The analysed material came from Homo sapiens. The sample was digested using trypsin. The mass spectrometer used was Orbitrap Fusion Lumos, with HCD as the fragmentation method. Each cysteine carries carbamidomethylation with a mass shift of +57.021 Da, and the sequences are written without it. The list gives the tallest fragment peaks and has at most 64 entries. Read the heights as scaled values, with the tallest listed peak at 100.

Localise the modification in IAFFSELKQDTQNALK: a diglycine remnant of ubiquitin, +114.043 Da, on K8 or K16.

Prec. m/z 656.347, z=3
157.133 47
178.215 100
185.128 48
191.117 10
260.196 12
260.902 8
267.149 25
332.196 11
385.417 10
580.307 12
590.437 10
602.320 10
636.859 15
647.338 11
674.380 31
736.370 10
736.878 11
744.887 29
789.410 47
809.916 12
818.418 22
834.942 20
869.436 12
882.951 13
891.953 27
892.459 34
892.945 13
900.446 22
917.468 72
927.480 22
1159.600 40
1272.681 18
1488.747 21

It is on K8, making the peptide IAFFSELK(gg)QDTQNALK. Placement on K8 fits y6 at 674.380, y7 at 789.410 and y8 at 917.468; placement on K16 does not.

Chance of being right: 99%
Ion assignments: 157.133 a2 | 185.128 b2 | 260.196 y2 | 332.196 b3 | 580.307 y9^2 | 674.380 y6 | 736.370 y12-NH3^2 | 736.878 y12-NH3^2+i | 744.887 y12^2 | 789.410 y7 | 809.916 y13-NH3^2 | 818.418 y13^2 | 882.951 y14-H2O^2 | 891.953 y14^2 | 892.459 y14^2+i | 900.446 y8-NH3 | 917.468 y8 | 927.480 y15^2 | 1159.600 y9 | 1272.681 y10 | 1488.747 y12